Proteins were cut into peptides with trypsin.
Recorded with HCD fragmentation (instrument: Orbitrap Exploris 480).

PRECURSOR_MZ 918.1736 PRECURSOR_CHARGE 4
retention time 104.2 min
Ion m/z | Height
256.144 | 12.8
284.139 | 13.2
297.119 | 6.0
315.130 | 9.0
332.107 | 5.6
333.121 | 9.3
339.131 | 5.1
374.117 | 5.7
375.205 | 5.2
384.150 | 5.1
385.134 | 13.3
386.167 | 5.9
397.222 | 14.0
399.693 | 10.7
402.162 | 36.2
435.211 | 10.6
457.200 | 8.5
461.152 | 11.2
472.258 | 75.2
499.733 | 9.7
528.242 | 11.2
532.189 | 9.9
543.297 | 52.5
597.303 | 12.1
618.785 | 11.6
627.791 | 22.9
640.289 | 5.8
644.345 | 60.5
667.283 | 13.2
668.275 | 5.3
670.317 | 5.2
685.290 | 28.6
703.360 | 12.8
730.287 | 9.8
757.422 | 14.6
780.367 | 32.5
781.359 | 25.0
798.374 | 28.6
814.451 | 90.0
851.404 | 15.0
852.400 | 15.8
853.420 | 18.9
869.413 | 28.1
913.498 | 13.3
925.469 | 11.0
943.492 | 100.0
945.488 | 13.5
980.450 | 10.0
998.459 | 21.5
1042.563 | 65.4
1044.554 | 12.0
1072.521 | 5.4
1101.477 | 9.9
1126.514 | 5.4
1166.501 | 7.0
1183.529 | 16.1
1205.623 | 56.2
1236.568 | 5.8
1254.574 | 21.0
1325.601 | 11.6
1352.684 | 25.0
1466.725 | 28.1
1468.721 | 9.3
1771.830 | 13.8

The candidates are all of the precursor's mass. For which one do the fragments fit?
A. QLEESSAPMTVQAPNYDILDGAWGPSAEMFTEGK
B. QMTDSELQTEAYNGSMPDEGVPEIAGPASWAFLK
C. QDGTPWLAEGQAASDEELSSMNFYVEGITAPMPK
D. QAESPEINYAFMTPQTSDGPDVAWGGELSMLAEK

C; QDGTPWLAEGQAASDEELSSMNFYVEGITAPMPK.

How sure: confident
Fragment annotation:
m/z 375.205: y3+
m/z 472.258: y4+
m/z 543.297: y5+
m/z 644.345: y6+
m/z 757.422: y7+
m/z 814.451: y8+
m/z 943.492: y9+
m/z 1042.563: y10+
m/z 1205.623: y11+
m/z 1352.684: y12+
m/z 1466.725: y13+
m/z 1771.830: y16+
m/z 402.162: b4+
m/z 685.290: b6+
m/z 798.374: b7+
m/z 869.413: b8+
m/z 998.459: b9+
m/z 1183.529: b11+
m/z 1254.574: b12+
m/z 1325.601: b13+
m/z 925.469: y9-H2O+
m/z 384.150: b4-H2O+
m/z 385.134: b4-NH3+
m/z 667.283: b6-H2O+
m/z 668.275: b6-NH3+
m/z 780.367: b7-H2O+
m/z 781.359: b7-NH3+
m/z 851.404: b8-H2O+
m/z 852.400: b8-NH3+
m/z 980.450: b9-H2O+
m/z 1166.501: b11-NH3+
m/z 1236.568: b12-H2O+
m/z 256.144: int(PW-CO)
m/z 284.139: int(PW)
m/z 297.119: int(EGQ-H2O)
m/z 315.130: int(EGQ)
m/z 332.107: int(SDE)
m/z 333.121: int(SMN)
m/z 374.117: int(DEE)
m/z 386.167: int(AEGQ)
m/z 397.222: int(PWL)
m/z 461.152: int(SDEE)
m/z 597.303: int(PWLAE)